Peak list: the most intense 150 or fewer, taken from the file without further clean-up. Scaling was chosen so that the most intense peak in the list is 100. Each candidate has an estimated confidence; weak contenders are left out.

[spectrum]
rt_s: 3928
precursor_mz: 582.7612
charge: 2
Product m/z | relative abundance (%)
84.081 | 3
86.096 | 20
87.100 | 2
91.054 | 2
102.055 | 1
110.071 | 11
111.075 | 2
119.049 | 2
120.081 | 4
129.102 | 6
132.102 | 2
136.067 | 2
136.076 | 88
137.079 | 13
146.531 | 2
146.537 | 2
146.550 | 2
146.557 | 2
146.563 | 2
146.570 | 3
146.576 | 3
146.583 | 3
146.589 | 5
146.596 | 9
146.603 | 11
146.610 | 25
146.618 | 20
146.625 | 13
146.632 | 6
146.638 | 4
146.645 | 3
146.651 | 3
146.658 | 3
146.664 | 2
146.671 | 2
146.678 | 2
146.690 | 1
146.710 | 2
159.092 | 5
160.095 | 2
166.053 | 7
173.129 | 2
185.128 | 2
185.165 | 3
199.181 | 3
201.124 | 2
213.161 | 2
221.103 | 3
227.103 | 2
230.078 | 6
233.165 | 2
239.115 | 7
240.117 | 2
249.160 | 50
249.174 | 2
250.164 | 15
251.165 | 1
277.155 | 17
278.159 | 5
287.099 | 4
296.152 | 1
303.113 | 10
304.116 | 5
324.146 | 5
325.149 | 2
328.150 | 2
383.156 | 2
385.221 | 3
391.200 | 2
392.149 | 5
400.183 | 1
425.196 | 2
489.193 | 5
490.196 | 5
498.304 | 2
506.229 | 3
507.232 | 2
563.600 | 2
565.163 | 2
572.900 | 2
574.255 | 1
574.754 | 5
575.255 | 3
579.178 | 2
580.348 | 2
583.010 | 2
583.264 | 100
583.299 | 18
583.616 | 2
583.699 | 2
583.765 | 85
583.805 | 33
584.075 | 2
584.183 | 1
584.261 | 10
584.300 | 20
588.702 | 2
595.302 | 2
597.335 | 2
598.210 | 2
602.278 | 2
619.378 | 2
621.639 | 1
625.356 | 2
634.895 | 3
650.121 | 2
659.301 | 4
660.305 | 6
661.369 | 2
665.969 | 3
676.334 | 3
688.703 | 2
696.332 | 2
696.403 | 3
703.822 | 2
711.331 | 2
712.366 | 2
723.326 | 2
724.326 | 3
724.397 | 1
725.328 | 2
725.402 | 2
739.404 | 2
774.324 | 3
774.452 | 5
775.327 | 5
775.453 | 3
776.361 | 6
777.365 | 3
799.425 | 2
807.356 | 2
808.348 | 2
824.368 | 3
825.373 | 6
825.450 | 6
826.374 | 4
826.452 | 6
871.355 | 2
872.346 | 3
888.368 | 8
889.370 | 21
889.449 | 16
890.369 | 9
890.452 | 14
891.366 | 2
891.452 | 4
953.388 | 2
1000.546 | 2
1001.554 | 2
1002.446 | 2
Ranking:
#1 YLNDGLWHM(ox) - 0.99
Mass error: +0.7 ppm | Share of listed intensity explained: 33% | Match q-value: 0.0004 | Measured neutral mass: 1163.508 Da | Order not fixed by the main ion series: Y1-L2
Fragment annotation: Imm-L/I = 86.096, Imm-L/I iso1 = 87.100, y1-CH4SO = 102.055, Imm-H = 110.071, Imm-H iso1 = 111.075, Imm-Y = 136.076, Imm-Y iso1 = 137.079, Imm-W = 159.092, y1 = 166.053, int. ND = 230.078, y2-CH4SO = 239.115, y2-CH4SO iso1 = 240.117, a2 = 249.160, a2 iso1 = 250.164, a2 iso2 = 251.165, b2 = 277.155, b2 iso1 = 278.159, int. NDG = 287.099, int. WH-CO = 296.152, y2 = 303.113, y2 iso1 = 304.116, int. WH = 324.146, int. WH iso1 = 325.149, b3 = 391.200, int. LNDG = 400.183, y3-CH4SO = 425.196, y3 = 489.193, b4 = 506.229, b4 iso1 = 507.232, precursor-NH3 2+ = 574.255, y5-CH4SO = 595.302, y4 = 602.278, y5 = 659.301, b6 = 676.334, y6 = 774.324, y7-CH4SO = 824.368, y7-NH3 = 871.355, y7 = 888.368

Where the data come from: Sample from Homo sapiens. Conditions of this sample: run type: fraction series; strain: SK-N-MC expressing HLA-A*02:01; material: cells; health: Ewing sarcoma; treatment: interferon gamma; dose: 100 IU/mL; time: 24 h; extract: HLA class I peptides (bb7.2 immunoprecipitation); fraction: 8. The experiment did not involve protease digestion of the sample. Fragmentation was carried out by HCD, with Orbitrap Fusion as the instrument.